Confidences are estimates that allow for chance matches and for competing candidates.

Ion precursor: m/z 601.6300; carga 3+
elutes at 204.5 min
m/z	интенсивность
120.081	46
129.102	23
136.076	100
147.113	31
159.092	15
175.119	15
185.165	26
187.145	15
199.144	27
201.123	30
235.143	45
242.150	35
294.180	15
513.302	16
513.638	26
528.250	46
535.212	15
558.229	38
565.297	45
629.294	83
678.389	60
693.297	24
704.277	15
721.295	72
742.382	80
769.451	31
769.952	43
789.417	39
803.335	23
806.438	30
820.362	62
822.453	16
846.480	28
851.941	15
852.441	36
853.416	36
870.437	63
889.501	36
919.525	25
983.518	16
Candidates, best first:
1. WDQQYVIQLTSM(ox)FK: near certain
Modifications: oxidation on M12
Molecular formula: C83H123N19O24S
Bond coverage: 9 of 13
Precursor neutral mass: 1801.868 Da
Residues the ladder does not order: W1-Q4, S11-M12
Annotated peaks: F immonium = 120.081 | y1-H2O = 129.102 | Y immonium = 136.076 | y1 = 147.113 | W immonium = 159.092 | int IQ = 242.150 | y2 = 294.180 | y4 = 528.250 | int DQQY = 535.212 | b4 = 558.229 | y5-CH4SO = 565.297 | y5 = 629.294 | a5 = 693.297 | b5-NH3 = 704.277 | b5 = 721.295 | y6 = 742.382 | b6-NH3 = 803.335 | y7-CH4SO = 806.438 | b6 = 820.362 | y7-H2O = 852.441 | y7-NH3 = 853.416 | y7 = 870.437 | y8-CH4SO = 919.525 | y8 = 983.518

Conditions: The origin of the sample is Homo sapiens. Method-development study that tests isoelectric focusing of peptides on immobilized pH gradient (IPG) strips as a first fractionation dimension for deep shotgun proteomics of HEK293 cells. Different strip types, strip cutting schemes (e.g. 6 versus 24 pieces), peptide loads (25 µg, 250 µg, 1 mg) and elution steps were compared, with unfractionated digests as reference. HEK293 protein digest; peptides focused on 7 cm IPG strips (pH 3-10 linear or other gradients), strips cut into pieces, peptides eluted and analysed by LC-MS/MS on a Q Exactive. Conditions of this sample: run type: fraction series; strain: HEK293; material: cells; dose: 250 µg peptide; fraction: 03. Peptides were produced with trypsin as the protease. The peptide ions were fragmented by HCD.